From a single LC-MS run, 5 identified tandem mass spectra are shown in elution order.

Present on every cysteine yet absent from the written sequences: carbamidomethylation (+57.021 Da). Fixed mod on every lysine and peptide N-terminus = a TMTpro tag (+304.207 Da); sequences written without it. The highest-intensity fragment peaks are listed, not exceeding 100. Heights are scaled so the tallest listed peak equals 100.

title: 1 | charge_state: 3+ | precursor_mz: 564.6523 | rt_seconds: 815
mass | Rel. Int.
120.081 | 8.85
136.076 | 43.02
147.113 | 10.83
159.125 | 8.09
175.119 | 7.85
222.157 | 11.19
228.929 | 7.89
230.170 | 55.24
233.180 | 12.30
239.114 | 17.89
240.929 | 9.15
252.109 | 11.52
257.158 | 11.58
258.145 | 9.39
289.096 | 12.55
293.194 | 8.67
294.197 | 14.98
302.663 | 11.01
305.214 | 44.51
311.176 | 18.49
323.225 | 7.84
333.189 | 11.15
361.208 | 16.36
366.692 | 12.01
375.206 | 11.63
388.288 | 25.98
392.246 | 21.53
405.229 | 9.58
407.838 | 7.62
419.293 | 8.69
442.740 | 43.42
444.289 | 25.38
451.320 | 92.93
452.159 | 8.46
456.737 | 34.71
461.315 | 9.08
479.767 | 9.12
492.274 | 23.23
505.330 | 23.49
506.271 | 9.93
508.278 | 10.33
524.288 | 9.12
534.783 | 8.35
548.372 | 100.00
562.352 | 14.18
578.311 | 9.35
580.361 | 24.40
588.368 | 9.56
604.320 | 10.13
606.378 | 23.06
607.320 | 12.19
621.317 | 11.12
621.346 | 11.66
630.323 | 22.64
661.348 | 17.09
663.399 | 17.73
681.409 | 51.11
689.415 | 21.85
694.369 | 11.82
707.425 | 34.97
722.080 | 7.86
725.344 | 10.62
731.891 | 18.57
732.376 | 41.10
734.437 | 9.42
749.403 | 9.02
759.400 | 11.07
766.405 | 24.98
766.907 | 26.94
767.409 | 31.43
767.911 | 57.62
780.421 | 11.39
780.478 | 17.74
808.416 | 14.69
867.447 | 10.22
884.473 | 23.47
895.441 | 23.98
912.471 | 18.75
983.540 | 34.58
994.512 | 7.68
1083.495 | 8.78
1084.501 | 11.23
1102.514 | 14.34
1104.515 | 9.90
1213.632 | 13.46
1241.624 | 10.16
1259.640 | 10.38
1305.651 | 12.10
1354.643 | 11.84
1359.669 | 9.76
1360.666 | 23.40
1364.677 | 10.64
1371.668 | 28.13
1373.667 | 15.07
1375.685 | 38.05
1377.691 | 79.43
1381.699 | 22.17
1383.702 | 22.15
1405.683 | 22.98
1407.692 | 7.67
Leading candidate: RCQYVTEK - 99%
Molecular formula: C61[13C]14H124N16[15N]4O21S; Precursor error: +1.7 ppm
What each peak is: 136.08 Imm-Y | 302.66 b2-NH3++ | 305.21 whole tag | 311.18 b2++ | 366.69 b3-NH3++ | 375.21 b3++ | 451.32 y1 | 452.16 int(CQY) | 456.74 b4++ | 461.32 b1 | 506.27 b5++ | 562.35 y2-H2O | 580.36 y2 | 604.32 b2-NH3 | 607.32 y7-H2O++ | 621.32 b7++ | 621.35 b2 | 663.40 y3-H2O | 681.41 y3 | 732.38 b3-NH3 | 749.40 b3 | 780.48 y4 | 884.47 a4 | 895.44 b4-NH3 | 912.47 b4 | 994.51 b5-NH3 | 1213.63 a7 | 1241.62 b7

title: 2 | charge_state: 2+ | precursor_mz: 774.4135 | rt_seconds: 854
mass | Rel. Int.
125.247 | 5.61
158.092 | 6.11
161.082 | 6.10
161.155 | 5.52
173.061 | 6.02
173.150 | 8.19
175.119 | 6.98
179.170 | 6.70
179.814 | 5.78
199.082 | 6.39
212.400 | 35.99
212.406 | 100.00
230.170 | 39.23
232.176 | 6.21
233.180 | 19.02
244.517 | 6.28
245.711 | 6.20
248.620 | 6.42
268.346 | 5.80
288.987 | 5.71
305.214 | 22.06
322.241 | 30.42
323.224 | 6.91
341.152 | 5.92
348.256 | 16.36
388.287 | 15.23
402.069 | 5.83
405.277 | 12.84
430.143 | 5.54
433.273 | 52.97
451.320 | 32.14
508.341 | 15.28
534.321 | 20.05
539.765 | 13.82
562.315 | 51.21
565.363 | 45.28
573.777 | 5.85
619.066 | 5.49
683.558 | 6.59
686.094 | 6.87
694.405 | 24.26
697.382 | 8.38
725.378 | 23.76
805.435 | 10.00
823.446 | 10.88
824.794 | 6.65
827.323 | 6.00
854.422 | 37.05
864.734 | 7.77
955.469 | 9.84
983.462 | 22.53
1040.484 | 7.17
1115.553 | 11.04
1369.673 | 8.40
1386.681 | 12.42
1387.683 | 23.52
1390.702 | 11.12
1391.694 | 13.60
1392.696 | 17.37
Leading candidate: QEYEEGGK - 99%
Molecular formula: C55[13C]14H108N12[15N]4O23; Precursor error: +0.0 ppm
What each peak is: 305.21 whole tag | 405.28 a1 | 433.27 b1 | 451.32 y1 | 508.34 y2 | 534.32 a2 | 562.32 b2 | 565.36 y3 | 694.41 y4 | 697.38 a3 | 725.38 b3 | 805.44 y5-H2O | 823.45 y5 | 854.42 b4 | 955.47 a5 | 983.46 b5 | 1040.48 b6 | 1115.55 y7

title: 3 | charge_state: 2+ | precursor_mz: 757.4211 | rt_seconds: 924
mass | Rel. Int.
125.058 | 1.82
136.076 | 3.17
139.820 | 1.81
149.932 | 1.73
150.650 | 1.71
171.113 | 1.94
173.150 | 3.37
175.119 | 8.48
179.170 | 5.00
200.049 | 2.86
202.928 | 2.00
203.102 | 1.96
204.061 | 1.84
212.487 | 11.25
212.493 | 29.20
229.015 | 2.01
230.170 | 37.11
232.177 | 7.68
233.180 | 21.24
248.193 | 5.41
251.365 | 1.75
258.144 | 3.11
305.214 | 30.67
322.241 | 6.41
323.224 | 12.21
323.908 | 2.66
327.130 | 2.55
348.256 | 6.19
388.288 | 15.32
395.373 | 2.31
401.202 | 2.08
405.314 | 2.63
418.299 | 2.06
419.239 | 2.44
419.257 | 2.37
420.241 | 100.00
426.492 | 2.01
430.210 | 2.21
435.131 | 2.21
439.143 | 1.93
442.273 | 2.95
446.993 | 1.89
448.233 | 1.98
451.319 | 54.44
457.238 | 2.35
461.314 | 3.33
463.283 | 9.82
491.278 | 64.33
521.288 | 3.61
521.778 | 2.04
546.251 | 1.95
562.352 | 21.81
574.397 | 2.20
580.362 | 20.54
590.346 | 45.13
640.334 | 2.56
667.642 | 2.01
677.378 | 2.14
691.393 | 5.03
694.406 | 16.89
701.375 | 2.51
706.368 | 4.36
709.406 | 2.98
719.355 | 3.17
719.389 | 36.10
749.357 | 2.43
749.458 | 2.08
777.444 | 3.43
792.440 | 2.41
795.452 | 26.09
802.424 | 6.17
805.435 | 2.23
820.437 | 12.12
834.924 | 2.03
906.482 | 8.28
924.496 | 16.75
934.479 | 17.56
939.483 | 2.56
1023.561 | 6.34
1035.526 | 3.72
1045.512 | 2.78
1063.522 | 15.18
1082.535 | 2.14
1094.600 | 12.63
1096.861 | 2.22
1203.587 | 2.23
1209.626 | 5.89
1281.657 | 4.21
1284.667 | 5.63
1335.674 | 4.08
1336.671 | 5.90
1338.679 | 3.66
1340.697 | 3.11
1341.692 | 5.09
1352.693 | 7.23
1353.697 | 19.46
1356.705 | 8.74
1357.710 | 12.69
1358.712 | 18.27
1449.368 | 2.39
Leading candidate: DAVETNEK - 99%
Molecular formula: C52[13C]14H110N12[15N]4O23; Precursor error: -0.3 ppm
What each peak is: 171.11 int(AV) | 305.21 whole tag | 401.20 int(AVET) | 420.24 b1 | 451.32 y1 | 463.28 a2 | 491.28 b2 | 562.35 a3 | 580.36 y2 | 590.35 b3 | 677.38 y3-NH3 | 691.39 a4 | 694.41 y3 | 701.38 b4-H2O | 719.39 b4 | 777.44 y4-H2O | 792.44 a5 | 795.45 y4 | 802.42 b5-H2O | 820.44 b5 | 906.48 y5-H2O | 924.50 y5 | 934.48 b6 | 1023.56 y6 | 1035.53 a7 | 1045.51 b7-H2O | 1063.52 b7 | 1094.60 y7

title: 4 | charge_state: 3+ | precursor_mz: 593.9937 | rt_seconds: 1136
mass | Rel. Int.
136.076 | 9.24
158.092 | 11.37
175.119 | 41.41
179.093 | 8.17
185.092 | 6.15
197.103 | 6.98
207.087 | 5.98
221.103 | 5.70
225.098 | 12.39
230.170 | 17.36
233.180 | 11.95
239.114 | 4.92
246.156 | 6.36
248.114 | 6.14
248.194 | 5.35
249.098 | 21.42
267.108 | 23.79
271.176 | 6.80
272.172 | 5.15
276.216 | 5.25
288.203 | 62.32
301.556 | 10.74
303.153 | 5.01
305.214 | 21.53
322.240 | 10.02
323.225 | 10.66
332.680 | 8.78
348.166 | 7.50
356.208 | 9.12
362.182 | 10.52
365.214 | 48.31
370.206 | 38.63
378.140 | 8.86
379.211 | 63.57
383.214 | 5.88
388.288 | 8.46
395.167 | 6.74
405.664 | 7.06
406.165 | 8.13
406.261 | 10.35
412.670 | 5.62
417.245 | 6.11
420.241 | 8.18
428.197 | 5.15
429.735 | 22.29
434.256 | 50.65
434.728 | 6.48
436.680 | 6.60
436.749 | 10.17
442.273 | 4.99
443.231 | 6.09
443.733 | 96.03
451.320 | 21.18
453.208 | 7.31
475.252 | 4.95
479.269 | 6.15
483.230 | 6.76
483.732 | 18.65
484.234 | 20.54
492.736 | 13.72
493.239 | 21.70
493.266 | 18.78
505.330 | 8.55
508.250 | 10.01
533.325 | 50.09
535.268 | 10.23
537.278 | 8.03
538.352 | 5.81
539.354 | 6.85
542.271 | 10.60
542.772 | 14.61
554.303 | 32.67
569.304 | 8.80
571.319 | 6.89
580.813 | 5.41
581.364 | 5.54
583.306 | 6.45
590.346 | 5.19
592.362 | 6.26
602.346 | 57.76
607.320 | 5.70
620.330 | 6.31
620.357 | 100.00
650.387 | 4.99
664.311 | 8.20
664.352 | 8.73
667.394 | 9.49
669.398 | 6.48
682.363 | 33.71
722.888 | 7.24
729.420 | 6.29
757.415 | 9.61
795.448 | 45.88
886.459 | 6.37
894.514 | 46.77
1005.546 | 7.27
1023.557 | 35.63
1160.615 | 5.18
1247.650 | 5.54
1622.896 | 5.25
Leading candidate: EVSHEVIQHELR - 99%
Molecular formula: C71[13C]7H127N21[15N]2O24; Precursor error: -0.4 ppm
What each peak is: 158.09 y1-NH3 | 175.12 y1 | 197.10 int(SH-CO) | 207.09 int(SH-H2O) | 225.10 int(SH) | 239.11 int(HE-CO) | 249.10 int(HE-H2O) | 267.11 int(HE) | 271.18 y2-NH3 | 288.20 y2 | 305.21 whole tag | 332.68 y5-H2O++ | 370.21 b4-H2O++ | 379.21 b4++ | 395.17 int(QHE) | 406.26 a1 | 417.25 y3 | 434.26 b1 | 434.73 b5-H2O++ | 443.73 b5++ | 453.21 int(VSHE) | 493.27 b6++ | 505.33 a2 | 508.25 int(IQHE) | 533.33 b2 | 537.28 y4-NH3 | 554.30 y4 | 580.81 y9++ | 592.36 a3 | 602.35 b3-H2O | 620.36 b3 | 664.35 y5-H2O | 682.36 y5 | 729.42 a4 | 757.42 b4 | 795.45 y6 | 886.46 b5 | 894.51 y7 | 1005.55 y8-H2O | 1023.56 y8 | 1160.62 y9 | 1247.65 y10

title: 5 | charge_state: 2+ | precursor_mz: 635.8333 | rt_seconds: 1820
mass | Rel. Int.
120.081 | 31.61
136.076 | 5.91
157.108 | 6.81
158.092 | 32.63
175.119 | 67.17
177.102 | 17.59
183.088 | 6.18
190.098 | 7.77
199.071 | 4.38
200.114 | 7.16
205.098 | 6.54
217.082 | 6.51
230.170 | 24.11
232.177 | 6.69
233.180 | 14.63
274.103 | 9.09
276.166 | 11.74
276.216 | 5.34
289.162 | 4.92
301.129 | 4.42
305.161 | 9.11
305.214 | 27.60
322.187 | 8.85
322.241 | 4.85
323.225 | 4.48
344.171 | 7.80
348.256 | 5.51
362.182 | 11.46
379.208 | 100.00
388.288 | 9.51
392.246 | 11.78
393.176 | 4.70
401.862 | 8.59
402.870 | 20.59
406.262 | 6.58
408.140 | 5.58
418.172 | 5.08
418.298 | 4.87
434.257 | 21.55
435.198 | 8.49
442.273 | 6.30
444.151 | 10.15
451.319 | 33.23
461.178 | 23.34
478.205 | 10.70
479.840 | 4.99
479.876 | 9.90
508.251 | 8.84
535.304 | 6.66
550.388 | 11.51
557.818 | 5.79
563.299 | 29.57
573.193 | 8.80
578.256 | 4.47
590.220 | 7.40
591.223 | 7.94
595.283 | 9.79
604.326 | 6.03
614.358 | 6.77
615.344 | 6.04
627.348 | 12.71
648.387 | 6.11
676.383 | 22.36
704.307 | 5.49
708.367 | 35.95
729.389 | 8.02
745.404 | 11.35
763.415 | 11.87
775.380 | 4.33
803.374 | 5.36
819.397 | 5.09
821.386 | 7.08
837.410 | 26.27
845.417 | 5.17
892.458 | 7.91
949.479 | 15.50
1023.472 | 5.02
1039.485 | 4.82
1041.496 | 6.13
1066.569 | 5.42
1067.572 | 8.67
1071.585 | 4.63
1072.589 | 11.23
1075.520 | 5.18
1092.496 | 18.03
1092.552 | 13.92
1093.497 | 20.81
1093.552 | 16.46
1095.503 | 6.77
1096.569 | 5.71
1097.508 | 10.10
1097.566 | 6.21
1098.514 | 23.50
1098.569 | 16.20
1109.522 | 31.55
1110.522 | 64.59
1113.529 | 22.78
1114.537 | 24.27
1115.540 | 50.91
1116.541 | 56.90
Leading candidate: EELSEGFR - 99%
Molecular formula: C49[13C]7H88N12[15N]2O19; Precursor error: -0.4 ppm
What each peak is: 120.08 Imm-F | 157.11 y1-H2O | 158.09 y1-NH3 | 175.12 y1 | 274.10 int(SEG) | 305.16 y2-NH3 | 305.21 whole tag | 322.19 y2 | 362.18 y3-NH3 | 379.21 y3 | 406.26 a1 | 434.26 b1 | 508.25 y4 | 535.30 a2 | 563.30 b2 | 578.26 y5-NH3 | 595.28 y5 | 648.39 a3 | 676.38 b3 | 708.37 y6 | 745.40 b4-H2O | 763.42 b4 | 819.40 y7-H2O | 837.41 y7 | 892.46 b5 | 949.48 b6

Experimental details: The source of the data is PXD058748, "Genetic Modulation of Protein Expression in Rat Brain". Taxon: Rattus norvegicus. Recorded for this sample: material: whole brain. Proteolysis: trypsin. Tandem mass spectra were obtained on Orbitrap Fusion by means of HCD fragmentation.